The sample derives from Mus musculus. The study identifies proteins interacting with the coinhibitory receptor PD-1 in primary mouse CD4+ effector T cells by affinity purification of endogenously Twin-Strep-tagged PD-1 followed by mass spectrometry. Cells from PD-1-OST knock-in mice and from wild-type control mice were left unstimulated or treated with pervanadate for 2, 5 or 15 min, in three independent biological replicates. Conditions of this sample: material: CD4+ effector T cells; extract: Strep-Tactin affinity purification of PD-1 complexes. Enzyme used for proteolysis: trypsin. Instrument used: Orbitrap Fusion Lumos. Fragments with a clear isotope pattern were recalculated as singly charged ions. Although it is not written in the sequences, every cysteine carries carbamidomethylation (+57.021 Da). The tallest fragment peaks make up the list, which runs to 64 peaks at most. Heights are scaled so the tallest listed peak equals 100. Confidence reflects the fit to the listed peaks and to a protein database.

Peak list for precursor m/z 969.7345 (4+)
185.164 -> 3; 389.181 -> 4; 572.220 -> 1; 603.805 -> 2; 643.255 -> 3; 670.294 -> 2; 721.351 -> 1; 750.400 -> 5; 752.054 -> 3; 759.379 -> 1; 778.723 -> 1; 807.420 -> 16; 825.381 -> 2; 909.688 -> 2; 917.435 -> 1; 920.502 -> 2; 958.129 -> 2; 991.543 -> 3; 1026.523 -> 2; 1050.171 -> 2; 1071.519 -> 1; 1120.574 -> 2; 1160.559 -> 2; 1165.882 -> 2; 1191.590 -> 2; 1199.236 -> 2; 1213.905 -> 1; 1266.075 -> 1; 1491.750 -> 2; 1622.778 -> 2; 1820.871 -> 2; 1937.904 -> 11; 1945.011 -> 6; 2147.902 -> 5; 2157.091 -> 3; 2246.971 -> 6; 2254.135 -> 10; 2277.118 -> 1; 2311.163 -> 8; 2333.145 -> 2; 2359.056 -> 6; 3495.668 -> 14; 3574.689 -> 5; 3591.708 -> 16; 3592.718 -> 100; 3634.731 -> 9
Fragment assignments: 750.400 y_6 | 807.420 y_7 | 920.502 y_8 | 991.543 y_9 | 1120.574 y_10 | 1945.011 y_18 | 2157.091 y_20 | 2254.135 y_21 | 752.054 y_21^3 | 2311.163 y_22 | 3495.668 y_35 | 1165.882 y_35^3 | 3592.718 y_36 | 1026.523 b_11 | 1622.778 b_18 | 3574.689 y_36-18
Top hit: LGLPPGEGSPVPGNAEAGPPDPDESAVLLEAIGPVHQNR with a sodium ion in place of a proton (+21.982 Da) (unlocalised)
P(correct): 40%
Competing matches: nothing close